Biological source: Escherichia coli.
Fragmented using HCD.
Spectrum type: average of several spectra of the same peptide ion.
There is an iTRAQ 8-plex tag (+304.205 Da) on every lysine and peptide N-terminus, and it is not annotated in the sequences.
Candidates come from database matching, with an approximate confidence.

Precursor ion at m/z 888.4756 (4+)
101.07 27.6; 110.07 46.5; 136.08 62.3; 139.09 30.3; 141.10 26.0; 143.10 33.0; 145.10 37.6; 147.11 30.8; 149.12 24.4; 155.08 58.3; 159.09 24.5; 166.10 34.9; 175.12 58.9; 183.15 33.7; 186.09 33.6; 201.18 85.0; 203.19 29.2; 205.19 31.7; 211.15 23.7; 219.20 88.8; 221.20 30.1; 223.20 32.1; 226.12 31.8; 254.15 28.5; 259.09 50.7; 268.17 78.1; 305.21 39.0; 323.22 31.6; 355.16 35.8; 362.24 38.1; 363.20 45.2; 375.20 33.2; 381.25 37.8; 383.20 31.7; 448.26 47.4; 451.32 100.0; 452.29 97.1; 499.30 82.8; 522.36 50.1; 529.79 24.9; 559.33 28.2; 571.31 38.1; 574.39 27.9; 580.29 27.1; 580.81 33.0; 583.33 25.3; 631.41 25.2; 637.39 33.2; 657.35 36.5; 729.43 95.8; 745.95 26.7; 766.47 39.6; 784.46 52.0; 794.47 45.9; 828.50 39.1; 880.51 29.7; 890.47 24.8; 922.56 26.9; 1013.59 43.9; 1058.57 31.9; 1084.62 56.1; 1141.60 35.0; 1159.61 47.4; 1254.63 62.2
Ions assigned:
175.12	y1 +R
375.20	y3 +AE
559.33	y5 +AI
729.43	y7 +GL
828.50	y8 +V
1013.59	y10 +NA
1084.62	y11 +A
362.24	b1 +G
499.30	b2 +H
363.20	b4^2 +PE
448.26	b6^2 +IG
1058.57	b7 +Y
529.79	b7^2
1159.61	b8 +T
657.35	b10^2 +PG
1141.60	b8-H2O
571.31	b8-H2O^2
254.15	PGV internal
268.17	GPL internal
383.20	PGVE internal
101.07	imm. Q
110.07	imm. H
136.08	imm. Y
305.21	cleaved tag
Match: GHPEIGYTPGVETTTGPLGQGLANAVGLAIAER
Confidence in the match: 0.90
Runners-up: -
Theoretical neutral mass: 3549.8734 Da; Explained intensity: 41%; Bonds covered: 14 of 32; From protein: Transketolase 2 (tktB, P33570); Taxon: Escherichia coli; Stretches of unproven order: P3-E4, I5-G6, P9-G10, V11-L22, N24-A25, G27-L28, A29-I30, A31-E32